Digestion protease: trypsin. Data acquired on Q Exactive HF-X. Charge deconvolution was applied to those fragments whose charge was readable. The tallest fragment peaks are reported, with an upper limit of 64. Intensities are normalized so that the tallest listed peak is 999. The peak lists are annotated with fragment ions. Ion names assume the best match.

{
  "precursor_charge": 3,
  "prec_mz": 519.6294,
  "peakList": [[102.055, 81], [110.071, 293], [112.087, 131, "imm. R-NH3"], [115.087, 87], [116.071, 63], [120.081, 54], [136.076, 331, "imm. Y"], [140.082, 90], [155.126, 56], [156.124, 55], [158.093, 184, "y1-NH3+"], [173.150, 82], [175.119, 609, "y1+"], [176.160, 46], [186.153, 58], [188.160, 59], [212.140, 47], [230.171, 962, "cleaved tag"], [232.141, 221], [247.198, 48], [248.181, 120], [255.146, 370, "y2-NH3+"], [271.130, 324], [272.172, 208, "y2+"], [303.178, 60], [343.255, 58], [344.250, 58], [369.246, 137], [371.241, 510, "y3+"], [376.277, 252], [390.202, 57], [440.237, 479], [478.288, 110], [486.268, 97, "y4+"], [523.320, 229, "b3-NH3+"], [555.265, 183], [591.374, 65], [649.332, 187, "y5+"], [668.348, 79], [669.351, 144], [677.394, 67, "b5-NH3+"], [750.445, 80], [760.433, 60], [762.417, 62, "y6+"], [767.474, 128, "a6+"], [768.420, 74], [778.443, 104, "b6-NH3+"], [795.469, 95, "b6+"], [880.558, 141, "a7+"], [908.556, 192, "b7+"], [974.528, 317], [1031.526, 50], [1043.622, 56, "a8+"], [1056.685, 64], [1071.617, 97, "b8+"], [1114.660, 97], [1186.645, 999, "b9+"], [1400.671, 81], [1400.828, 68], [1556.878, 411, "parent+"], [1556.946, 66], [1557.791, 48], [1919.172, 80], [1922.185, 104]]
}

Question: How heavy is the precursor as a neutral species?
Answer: The value is 1555.866 Da, the product of (m/z − 1.00728) and 3.

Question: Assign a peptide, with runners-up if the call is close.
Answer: (tmt)-RPGPGTLYDVPR, probability 0.99

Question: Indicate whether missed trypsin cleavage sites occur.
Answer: There are none.